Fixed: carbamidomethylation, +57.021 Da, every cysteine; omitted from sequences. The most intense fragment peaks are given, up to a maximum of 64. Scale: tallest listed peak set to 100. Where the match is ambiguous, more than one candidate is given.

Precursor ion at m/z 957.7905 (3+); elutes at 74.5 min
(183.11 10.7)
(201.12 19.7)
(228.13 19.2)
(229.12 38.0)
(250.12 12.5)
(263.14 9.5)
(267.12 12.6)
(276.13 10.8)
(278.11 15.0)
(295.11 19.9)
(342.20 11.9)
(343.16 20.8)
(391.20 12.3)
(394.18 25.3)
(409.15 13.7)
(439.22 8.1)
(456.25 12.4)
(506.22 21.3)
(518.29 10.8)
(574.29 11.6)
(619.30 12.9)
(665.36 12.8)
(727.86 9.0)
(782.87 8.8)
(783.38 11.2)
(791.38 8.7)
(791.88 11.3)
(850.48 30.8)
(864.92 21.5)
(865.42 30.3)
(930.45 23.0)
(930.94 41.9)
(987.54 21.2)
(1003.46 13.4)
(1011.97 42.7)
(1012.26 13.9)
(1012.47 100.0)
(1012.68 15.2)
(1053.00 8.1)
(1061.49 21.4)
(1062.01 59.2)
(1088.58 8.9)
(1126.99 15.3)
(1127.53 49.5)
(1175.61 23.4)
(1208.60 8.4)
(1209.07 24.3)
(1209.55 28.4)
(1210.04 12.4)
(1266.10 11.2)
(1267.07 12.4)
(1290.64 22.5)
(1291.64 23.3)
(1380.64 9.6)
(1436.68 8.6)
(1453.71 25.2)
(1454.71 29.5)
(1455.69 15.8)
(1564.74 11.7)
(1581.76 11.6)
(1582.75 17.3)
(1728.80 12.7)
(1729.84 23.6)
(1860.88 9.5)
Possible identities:
#1 IDLNYMVYMFQYDSTHGKFNGTVK (almost certain, 99%)
Modified residues: none; Elemental formula: C131H191N31O38S2; Precursor mass error: +3.1 ppm; Share of listed intensity explained: 69%; Cleavages seen: 17 of 23; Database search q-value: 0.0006; Residues the ladder does not order: I1-D2, G17-K18, N20-K24
Assignments:
| m/z | ion |
|---|---|
| 1012.47 | b8 |
| 1011.97 | y17++ |
| 229.12 | b2 |
| 850.48 | y8 |
| 865.42 | y15++ 13C |
| 1454.71 | y13 13C |
| 394.18 | YMV internal |
| 1453.71 | y13 |
| 1175.61 | y11 |
| 1291.64 | y12 13C |
| 930.45 | y16++ |
| 1290.64 | y12 |
| 864.92 | y15++ |
| 1061.49 | y18++ |
| 506.22 | DLNY internal |
| 987.54 | y9 |
| 343.16 | DLN internal |
| 295.11 | YM internal |
| 201.12 | a2 |
| 228.13 | LN internal |
| 1582.75 | y14 13C |
| 278.11 | NY internal |
| 409.15 | NYM internal |
| 1003.46 | y17-NH3++ |
| 619.30 | b5 |
| 665.36 | y6 |
| 1728.80 | y15 |
| 267.12 | YM-CO internal |
| 250.12 | NY-CO internal |
| 456.25 | b4 |
| 391.20 | LNY internal |
| 342.20 | b3 |
| 1564.74 | y14-NH3 |
| 1581.76 | y14 |
| 791.88 | y14++ 13C |
| 783.38 | y14-NH3++ 13C |
| 276.13 | FQ internal |
| 518.29 | y5 |
| 263.14 | VY internal |
| 1088.58 | y10 |
| 782.87 | y14-NH3++ |
| 791.38 | y14++ |
| 1436.68 | y13-NH3 |
| 439.22 | b4-NH3 |
| 1053.00 | y18-NH3++ |

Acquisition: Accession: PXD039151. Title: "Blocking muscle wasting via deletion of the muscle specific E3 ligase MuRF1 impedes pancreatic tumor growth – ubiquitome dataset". In terms of species, the sample is from Mus musculus. Recorded for this sample: material: tibialis anterior muscle (pooled); extract: diGly (K-ε-GG) ubiquitin remnant peptide enrichment. Digested with trypsin. Run on Orbitrap Fusion Lumos, fragmented with HCD.